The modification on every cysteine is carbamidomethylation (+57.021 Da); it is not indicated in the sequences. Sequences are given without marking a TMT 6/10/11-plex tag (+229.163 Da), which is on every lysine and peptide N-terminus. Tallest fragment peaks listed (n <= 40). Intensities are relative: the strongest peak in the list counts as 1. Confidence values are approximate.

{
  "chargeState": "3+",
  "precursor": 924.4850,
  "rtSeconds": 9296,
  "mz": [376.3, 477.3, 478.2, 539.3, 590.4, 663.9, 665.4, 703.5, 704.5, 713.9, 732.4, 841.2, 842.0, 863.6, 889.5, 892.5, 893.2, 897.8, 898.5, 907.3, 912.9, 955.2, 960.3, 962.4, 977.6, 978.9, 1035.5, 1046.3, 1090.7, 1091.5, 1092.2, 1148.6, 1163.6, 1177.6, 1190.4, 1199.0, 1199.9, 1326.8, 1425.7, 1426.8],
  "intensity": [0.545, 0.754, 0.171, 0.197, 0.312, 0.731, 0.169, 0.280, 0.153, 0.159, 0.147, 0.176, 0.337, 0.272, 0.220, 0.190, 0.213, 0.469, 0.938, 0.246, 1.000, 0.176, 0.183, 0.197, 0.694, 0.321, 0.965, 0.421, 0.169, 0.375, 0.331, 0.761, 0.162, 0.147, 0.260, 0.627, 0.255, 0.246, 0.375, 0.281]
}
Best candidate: ELMETESNYVQQLNCLLTK
P(correct): 0.99
Modified residues: only the fixed ones
Formula: C114[13C]8H201N27[15N]2O39S2
Theoretical neutral mass: 2770.4287 Da
Mass error: +1.6 ppm
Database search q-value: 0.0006
Source protein: RhoGEF domain (PAPYR_6273, A0ABQ8UHZ3)
Residues: 418-436
Order taken from the database: E1-E4, T5-E6, S7-N8
Fragment assignments: 376.3 (y1), 477.3 (y2), 478.2 (y2 13C), 590.4 (y3), 663.9 (b9++), 703.5 (y4), 704.5 (y4 13C), 732.4 (b4), 863.6 (y5), 897.8 (b13++), 955.2 (b14++), 962.4 (b6), 977.6 (y6), 1035.5 (b15++), 1090.7 (y7), 1091.5 (b16++), 1163.6 (b8), 1199.0 (b18++), 1425.7 (b10), 1426.8 (b10 13C)

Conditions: The sample under study is from Paratrimastix pyriformis. Sample details: material: cells; tmt channels: differential centrifugation subcellular fractions (LOPIT). Enzyme: trypsin. Spectra were recorded on Orbitrap Fusion using CID fragmentation. Fragments were measured at unit resolution, so match them within 0.5 m/z.